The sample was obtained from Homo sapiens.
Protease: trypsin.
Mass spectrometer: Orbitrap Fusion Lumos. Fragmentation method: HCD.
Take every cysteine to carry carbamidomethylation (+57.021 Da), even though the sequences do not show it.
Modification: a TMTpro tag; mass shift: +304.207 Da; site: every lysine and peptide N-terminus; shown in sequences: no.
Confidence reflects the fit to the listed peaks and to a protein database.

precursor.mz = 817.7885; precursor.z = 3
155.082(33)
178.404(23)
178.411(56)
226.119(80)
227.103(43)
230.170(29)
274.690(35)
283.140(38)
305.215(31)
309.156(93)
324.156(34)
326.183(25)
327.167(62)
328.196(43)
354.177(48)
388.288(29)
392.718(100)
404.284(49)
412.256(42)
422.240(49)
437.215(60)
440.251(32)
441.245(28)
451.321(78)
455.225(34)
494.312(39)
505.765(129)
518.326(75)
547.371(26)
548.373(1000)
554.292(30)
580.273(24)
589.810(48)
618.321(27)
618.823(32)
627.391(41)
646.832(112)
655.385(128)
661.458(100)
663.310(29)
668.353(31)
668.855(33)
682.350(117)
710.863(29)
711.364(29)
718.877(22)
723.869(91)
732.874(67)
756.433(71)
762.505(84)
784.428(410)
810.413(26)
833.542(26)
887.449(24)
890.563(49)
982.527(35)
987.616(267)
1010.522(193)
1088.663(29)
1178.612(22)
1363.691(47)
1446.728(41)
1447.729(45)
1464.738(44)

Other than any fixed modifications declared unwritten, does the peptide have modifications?
The answer is no.

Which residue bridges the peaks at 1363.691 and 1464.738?
A gap of 101.047 fits threonine (T), residue mass 101.048.

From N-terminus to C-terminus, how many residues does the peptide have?
Its length is 19 residues.

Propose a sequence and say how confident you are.
- VNHEPEPAGGATPGATLPK (confidence 99%)

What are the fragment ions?
155.082 internal PG, 226.119 internal PAG, 227.103 internal EP, 274.690 y2++, 283.140 internal PAGG, 305.215 cleaved tag, 324.156 internal PEP, 327.167 internal GATP, 328.196 b3++, 354.177 internal PAGGA, 392.718 b4++, 404.284 b1+, 440.251 internal PGATL, 441.245 b5++, 451.321 y1+, 455.225 internal PAGGAT, 494.312 y7++, 505.765 b6++, 518.326 b2+, 548.373 y2+, 554.292 b7++, 589.810 b8++, 618.321 b9++, 618.823 b9++ isotope, 627.391 a3+, 646.832 b10++, 655.385 b3+, 661.458 y3+, 682.350 b11++, 723.869 b12-H2O++, 732.874 b12++, 756.433 a4+, 762.505 y4+, 784.428 b4+, 833.542 y5+, 890.563 y6+, 982.527 a6+, 987.616 y7+, 1010.522 b6+, 1088.663 y8+, 1178.612 b8+, 1363.691 b11+, 1446.728 b12-H2O+, 1447.729 b12-H2O+ isotope, 1464.738 b12+

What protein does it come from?
Myc box-dependent-interacting protein 1 (BIN1, O00499), residues 312 to 330.

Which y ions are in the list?
y1, y2, y3, y4, y5, y6, y7 and y8.